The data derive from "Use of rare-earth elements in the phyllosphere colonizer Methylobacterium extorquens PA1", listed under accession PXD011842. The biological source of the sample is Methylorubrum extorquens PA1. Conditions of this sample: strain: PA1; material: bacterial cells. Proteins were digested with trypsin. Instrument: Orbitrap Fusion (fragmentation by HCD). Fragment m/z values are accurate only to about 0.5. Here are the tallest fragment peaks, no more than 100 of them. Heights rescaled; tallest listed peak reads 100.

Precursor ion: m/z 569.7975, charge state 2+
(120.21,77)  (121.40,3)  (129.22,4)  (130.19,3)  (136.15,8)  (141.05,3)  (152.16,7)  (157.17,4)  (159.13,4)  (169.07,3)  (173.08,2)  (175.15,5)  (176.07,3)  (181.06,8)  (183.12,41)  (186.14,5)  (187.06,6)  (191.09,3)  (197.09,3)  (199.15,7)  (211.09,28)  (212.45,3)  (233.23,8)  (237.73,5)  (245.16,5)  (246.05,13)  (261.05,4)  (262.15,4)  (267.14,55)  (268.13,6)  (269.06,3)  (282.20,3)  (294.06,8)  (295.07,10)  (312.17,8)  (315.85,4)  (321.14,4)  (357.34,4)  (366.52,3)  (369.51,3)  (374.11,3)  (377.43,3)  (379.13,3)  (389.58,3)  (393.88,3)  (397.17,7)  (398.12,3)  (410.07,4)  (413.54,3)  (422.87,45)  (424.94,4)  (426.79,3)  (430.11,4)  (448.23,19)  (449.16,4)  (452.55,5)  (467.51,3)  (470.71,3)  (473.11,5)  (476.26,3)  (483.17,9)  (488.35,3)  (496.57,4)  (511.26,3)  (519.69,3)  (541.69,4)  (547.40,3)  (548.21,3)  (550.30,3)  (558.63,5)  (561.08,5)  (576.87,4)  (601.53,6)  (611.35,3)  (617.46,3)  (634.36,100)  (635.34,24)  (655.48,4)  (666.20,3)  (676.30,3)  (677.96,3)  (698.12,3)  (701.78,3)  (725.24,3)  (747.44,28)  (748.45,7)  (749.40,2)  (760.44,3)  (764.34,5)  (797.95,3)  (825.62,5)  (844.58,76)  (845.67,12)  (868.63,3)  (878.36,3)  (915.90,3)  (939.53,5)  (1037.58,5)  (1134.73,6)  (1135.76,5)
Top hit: FFPLWAMAR (0.99)
Calculated monoisotopic mass: 1137.5794 Da; Precursor error: +1.0 ppm; Share of listed intensity explained: 45%; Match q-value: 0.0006; From protein: Squalene--hopene cyclase (shc, A0A1S1NYH7); Residues: 643-651; Protein's organism: Methylorubrum extorquens; Measured neutral mass: 1137.580 Da; Stretches of unproven order: A6-M7
Marked peaks: 634.36 -> y5, 844.58 -> y7, 267.14 -> a2, 422.87 -> y7^2, 747.44 -> y6, 635.34 -> y5 M+1, 448.23 -> y4, 246.05 -> y2, 845.67 -> y7 M+1, 295.07 -> b2, 748.45 -> y6 M+1, 175.15 -> y1, 159.13 -> imm(W), 449.16 -> y4 M+1